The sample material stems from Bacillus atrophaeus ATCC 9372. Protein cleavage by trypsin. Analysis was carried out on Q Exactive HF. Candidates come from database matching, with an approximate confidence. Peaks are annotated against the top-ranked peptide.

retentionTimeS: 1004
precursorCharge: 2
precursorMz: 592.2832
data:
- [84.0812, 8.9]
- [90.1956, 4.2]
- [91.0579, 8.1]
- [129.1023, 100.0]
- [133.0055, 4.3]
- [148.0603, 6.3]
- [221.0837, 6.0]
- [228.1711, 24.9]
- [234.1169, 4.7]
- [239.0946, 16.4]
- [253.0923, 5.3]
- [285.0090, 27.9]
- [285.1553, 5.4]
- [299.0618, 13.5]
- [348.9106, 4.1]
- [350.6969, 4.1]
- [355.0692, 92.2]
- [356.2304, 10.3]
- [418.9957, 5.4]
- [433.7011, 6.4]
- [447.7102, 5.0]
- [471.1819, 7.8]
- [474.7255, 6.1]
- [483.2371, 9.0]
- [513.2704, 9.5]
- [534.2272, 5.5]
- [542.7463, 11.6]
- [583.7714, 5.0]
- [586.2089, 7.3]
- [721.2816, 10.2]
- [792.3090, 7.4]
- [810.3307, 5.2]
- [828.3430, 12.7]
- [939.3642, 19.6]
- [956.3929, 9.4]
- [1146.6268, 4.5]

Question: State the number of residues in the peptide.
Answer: 10 residues.

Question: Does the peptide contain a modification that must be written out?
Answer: No modification to report.

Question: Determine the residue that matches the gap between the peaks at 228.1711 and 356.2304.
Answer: That is a gap of 128.0593, so it matches glutamine (Q) (residue mass 128.0586).

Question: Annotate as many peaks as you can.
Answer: 148.0603 (y1); 471.1819 (y4); 586.2089 (y5); 828.3430 (y7); 956.3929 (y8); 542.7463 (y9²⁺); 228.1711 (b2); 356.2304 (b3); 483.2371 (b8²⁺); 810.3307 (y7-H2O); 939.3642 (y8-NH3); 474.7255 (b8-NH3²⁺); 583.7714 (precursor-NH3²⁺); 84.0812 (K-NH3 immonium)

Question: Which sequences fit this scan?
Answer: VKQELDHDAE
Estimated confidence: 99%
Other contenders: nothing close

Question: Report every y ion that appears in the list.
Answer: y1, y4, y5, y7, y8 and y9.

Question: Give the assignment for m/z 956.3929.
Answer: The peak at m/z 956.3929 comes from y8, that is, the last 8 residues (QELDHDAE), charge 1+.

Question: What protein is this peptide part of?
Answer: Porphobilinogen deaminase (hemC, A0ABM5LZL0), residues 304 to 313.

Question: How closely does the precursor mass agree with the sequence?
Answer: +0.1 ppm, based on a calculated m/z of 592.2831.